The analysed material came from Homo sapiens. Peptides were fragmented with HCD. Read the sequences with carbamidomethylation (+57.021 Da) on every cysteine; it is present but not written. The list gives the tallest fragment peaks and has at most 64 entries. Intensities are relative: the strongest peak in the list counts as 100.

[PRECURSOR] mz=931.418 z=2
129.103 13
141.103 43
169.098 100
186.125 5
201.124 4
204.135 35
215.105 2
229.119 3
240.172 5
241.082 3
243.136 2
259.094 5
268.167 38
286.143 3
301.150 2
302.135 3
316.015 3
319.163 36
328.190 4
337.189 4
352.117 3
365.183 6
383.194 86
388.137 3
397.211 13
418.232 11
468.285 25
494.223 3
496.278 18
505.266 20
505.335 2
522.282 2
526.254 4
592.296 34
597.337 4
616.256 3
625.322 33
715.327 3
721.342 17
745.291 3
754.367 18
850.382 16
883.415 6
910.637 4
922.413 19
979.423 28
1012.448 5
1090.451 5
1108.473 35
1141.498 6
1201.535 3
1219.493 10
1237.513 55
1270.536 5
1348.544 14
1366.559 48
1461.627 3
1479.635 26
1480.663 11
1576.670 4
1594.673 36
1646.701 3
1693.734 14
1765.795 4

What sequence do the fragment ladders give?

Precursor at m/z 931.418 and 2+, hence neutral mass 1860.821 Da.

y ions read from the C-terminal end; the starting point is water plus a proton (19.018):
y2 204.135: +185.117 = a gap (could be G + K, in either order)
y3 319.163: +115.028 = D
y4 418.232: +99.069 = V
y5 505.266: +87.034 = S
y6 592.296: +87.030 = S
y7 721.342: +129.046 = E
y8 850.382: +129.040 = E
y9 979.423: +129.041 = E
y10 1108.473: +129.050 = E
y11 1237.513: +129.040 = E
y12 1366.559: +129.046 = E
y13 1479.635: +113.076 = L/I
y14 1594.673: +115.038 = D
y15 1693.734: +99.061 = V
What remains between the final y ion and the whole peptide (MH+)? 168.09 = a gap (could be A + P, in either order)

b series, N-terminal end first, starting from the mass of a proton (1.007):
b2 169.098: +168.091 = a gap (could be A + P, in either order)
b3 268.167: +99.069 = V
b4 383.194: +115.027 = D
b5 496.278: +113.084 = L/I
b6 625.322: +129.044 = E
b7 754.367: +129.045 = E
b8 883.415: +129.048 = E
b9 1012.448: +129.033 = E
b10 1141.498: +129.050 = E
b11 1270.536: +129.038 = E

These steps get as far as (168.091 Da)VDLEEEEEESSVD(185.117 Da), leaving the gaps open. Read L as L or I.

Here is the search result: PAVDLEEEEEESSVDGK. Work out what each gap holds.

168.091 = PA (calculated 168.090)
185.117 = GK (calculated 185.116)
Peptide mass: 1860.811 Da (calculated).

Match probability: 99%
Assigned peaks: 129.103 -> y1-H2O, 141.103 -> a2, 169.098 -> b2, 186.125 -> y2-H2O, 201.124 -> int DL-CO, 204.135 -> y2, 215.105 -> int VD, 229.119 -> int DL, 240.172 -> a3, 241.082 -> int EE-H2O, 243.136 -> int LE, 259.094 -> int EE, 268.167 -> b3, 286.143 -> int AVD, 301.150 -> y3-H2O, 302.135 -> y3-NH3, 319.163 -> y3, 328.190 -> int VDL, 365.183 -> b4-H2O, 383.194 -> b4, 388.137 -> int EEE, 418.232 -> y4, 468.285 -> a5, 496.278 -> b5, 505.266 -> y5, 592.296 -> y6, 625.322 -> b6, 721.342 -> y7, 754.367 -> b7, 850.382 -> y8, 883.415 -> b8, 922.413 -> precursor-H2O²⁺, 979.423 -> y9, 1012.448 -> b9, 1090.451 -> y10-H2O, 1108.473 -> y10, 1141.498 -> b10, 1219.493 -> y11-H2O, 1237.513 -> y11, 1270.536 -> b11, 1348.544 -> y12-H2O, 1366.559 -> y12, 1461.627 -> y13-H2O, 1479.635 -> y13, 1576.670 -> y14-H2O, 1594.673 -> y14, 1693.734 -> y15